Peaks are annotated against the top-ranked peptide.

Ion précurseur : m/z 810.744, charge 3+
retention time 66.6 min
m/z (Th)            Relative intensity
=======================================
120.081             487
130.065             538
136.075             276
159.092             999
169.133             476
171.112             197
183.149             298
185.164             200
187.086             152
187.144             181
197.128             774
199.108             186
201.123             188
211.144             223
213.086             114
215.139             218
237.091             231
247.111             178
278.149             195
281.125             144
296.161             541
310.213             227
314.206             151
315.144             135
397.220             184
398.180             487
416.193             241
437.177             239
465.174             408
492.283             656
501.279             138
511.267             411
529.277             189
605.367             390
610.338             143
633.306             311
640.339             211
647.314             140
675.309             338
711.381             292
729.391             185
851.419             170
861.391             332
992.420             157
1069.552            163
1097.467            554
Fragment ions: y_2 +MS (237.091); y_5 +PLW (633.306); y_9 (1097.467); y_15^2+ (851.419); b_3 +AGW (315.144); b_4 +T (416.193); b_5 +I (529.277); b_7 +VT (729.391); b_4-H2O (398.180); b_5-H2O (511.267); b_6-H2O (610.338); b_7-H2O (711.381); a_5 (501.279); int. TPP-H2O (278.149); int. TPP (296.161); int. PVI (310.213); int. TIV (314.206); int. PLW (397.220); int. PDDH (465.174); int. PPTPV (492.283); int. PPTPVI (605.367); int. PDDHPL (675.309); imm(W) (159.092)
Best candidate: AGWTIVTPPTPVIPDDHPLWMS
Estimated probability: 90%
Mods: none
Explained intensity: 55%
Cleavages seen: 7 of 21
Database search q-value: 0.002
Neutral mass: 2429.210 Da
Cleavage: one end was not made by the enzyme

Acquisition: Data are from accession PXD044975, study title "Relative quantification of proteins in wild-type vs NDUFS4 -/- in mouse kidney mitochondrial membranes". The biological source of the sample is Mus musculus. The sample: material: kidney mitochondrial membranes; genotype: Ndufs4 knockout (-/-); health: Leigh syndrome model; time: age 4-5 weeks. Enzyme used for proteolysis: trypsin. The mass spectrometer used was Q Exactive HF, with HCD as the fragmentation method.